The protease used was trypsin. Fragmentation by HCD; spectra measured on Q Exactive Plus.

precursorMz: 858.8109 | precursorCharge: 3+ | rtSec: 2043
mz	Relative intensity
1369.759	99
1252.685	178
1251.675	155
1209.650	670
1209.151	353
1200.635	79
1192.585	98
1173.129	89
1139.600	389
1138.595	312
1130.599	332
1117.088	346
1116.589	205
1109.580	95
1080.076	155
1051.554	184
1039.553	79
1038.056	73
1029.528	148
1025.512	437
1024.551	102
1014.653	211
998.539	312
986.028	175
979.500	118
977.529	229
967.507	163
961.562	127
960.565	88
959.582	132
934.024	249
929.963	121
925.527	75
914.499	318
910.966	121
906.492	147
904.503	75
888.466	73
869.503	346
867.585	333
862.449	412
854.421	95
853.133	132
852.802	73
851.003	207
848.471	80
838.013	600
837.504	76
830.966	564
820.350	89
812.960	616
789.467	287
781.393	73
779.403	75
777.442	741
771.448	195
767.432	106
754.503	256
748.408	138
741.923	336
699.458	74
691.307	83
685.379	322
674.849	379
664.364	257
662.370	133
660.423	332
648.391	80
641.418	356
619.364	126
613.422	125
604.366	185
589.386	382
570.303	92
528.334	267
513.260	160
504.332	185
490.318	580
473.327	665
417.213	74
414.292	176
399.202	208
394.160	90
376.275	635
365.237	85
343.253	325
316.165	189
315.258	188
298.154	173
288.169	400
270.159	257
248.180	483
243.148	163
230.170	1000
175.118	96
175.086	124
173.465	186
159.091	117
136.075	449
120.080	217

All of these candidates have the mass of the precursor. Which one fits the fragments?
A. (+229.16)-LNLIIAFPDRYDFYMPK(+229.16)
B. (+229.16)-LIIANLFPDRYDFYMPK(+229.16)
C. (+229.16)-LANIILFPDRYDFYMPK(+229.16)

The answer is C, (+229.16)-LANIILFPDRYDFYMPK(+229.16). Matches (b and y ions) = 17 for A, 19 for B and 23 for C.

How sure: almost certain, 99%
Annotated peaks: [(376.275, "y1"), (473.327, "y2"), (604.366, "y3"), (767.432, "y4"), (914.499, "y5"), (1029.528, "y6"), (1192.585, "y7"), (674.849, "y8++"), (854.421, "y11++"), (910.966, "y12++"), (967.507, "y13++"), (1116.589, "y16++"), (343.253, "b1"), (414.292, "b2"), (528.334, "b3"), (641.418, "b4"), (754.503, "b5"), (867.585, "b6"), (1014.653, "b7"), (830.966, "b12++"), (904.503, "b13++"), (986.028, "b14++"), (1051.554, "b15++"), (315.258, "a1"), (613.422, "a4"), (852.802, "p-H2O+++"), (853.133, "p-NH3+++"), (120.080, "imm(F)"), (136.075, "imm(Y)"), (230.170, "whole tag"), (1117.088, "y16++ isotope")]